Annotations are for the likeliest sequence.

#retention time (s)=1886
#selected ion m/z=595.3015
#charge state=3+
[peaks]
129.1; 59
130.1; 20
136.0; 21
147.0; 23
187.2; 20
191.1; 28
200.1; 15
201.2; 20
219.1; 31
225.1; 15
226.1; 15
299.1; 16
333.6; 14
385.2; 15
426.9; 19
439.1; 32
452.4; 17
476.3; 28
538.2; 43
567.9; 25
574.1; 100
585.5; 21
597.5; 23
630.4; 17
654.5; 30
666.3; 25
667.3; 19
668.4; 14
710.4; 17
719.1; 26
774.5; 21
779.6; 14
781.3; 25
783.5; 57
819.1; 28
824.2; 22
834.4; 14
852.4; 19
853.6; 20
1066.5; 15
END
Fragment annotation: y1-H2O at 129.1 | y13²⁺ at 783.5 | b2 at 219.1 | b11²⁺ at 654.5 | a2 at 191.1 | y12²⁺ at 719.1 | y1 at 147.0 | y7 at 824.2 | y13-H2O²⁺ at 774.5 | y9 at 1066.5
Assignment: MSELEKLEEAFSRSK (confidence 95%)
Mass error: +0.3 ppm
Intensity explained: 31%
Bond coverage: 6 of 14
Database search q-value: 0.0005
Source protein: Filamin-A-interacting protein 1 (Filip1, Q9CS72)
Observed mass: 1782.883 Da

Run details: Proteins were cut into peptides with trypsin. Spectra were recorded on Orbitrap Fusion using HCD fragmentation. Fragment m/z values are accurate only to about 0.5.